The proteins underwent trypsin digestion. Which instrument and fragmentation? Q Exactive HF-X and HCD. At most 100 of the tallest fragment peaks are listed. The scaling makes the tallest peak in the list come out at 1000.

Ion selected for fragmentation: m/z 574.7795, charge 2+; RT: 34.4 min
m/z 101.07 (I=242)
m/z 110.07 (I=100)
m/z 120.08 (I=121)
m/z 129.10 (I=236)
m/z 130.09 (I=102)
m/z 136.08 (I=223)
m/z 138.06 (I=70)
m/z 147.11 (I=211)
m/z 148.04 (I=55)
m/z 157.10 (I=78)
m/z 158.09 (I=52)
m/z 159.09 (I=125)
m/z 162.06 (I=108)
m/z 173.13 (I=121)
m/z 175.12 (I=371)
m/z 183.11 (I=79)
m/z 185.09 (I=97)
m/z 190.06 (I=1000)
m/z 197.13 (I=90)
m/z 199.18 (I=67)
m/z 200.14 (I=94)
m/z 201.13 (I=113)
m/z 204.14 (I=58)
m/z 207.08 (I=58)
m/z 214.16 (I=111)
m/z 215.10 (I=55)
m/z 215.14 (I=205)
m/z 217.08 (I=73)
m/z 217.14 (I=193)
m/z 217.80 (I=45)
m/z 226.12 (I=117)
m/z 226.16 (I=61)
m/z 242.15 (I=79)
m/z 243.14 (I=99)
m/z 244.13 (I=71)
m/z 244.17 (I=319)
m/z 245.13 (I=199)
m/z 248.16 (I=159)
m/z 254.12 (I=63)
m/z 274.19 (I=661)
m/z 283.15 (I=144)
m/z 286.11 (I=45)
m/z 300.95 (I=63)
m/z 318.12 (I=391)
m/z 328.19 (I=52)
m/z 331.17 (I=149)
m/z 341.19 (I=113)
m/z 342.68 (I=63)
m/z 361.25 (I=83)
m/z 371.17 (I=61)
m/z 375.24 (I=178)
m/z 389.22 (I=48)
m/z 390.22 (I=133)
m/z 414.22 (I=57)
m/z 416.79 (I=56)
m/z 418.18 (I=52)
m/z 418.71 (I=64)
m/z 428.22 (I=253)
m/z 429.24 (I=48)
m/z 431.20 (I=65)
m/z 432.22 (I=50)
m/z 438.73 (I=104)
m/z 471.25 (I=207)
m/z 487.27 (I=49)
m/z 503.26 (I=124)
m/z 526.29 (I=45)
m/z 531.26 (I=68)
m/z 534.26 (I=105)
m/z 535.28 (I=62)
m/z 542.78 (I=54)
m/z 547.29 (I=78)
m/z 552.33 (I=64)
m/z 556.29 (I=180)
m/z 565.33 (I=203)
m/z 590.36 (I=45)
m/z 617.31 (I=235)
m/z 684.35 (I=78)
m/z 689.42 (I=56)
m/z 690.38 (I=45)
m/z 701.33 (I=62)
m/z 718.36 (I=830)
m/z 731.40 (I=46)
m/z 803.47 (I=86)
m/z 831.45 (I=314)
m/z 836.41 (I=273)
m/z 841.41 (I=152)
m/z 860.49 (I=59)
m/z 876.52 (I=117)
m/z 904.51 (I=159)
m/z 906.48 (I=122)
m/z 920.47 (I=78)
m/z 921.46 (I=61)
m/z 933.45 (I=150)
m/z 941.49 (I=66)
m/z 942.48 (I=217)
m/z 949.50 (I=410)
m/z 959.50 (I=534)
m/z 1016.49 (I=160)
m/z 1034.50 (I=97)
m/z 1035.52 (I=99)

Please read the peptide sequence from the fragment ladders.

A neutral mass of 1147.544 Da follows from the precursor at m/z 574.7795 with charge 2+.

y series, reading in from the C-terminus, initial value water plus a proton (19.018):
y1 175.12: +156.10 = R
y2 274.19: +99.07 = V
y3 389.22: +115.03 = D
y4 503.26: +114.04 = N
y5 617.31: +114.05 = N
y6 718.36: +101.05 = T
y7 831.45: +113.09 = L/I
y8 959.50: +128.05 = Q
Subtracting the last y ion from MH+: 189.05 = M(+15.99) with the terminal +42.01

Stepping through the b ions from the N-terminus, beginning from a proton (1.007):
b1 190.06: +189.05 = M(+15.99) with the terminal +42.01
b2 318.12: +128.06 = Q
b3 431.20: +113.08 = L/I

Sequence matched: (ac)-M(ox)QLTNNDVR (theoretical mass 1147.529 Da). The steps do not tell L from I, so the letters chosen there are not shown by the ladders.

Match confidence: high
Assigned peaks: 101.07 = immonium Q, 158.09 = y1-NH3, 162.06 = a1, 175.12 = y1, 190.06 = b1, 254.12 = b2-CH4SO, 274.19 = y2, 318.12 = b2, 389.22 = y3, 431.20 = b3, 471.25 = y8-H2O^2, 503.26 = y4, 542.78 = parent-CH4SO^2, 617.31 = y5, 701.33 = y6-NH3, 718.36 = y6, 831.45 = y7, 941.49 = y8-H2O, 942.48 = y8-NH3, 959.50 = y8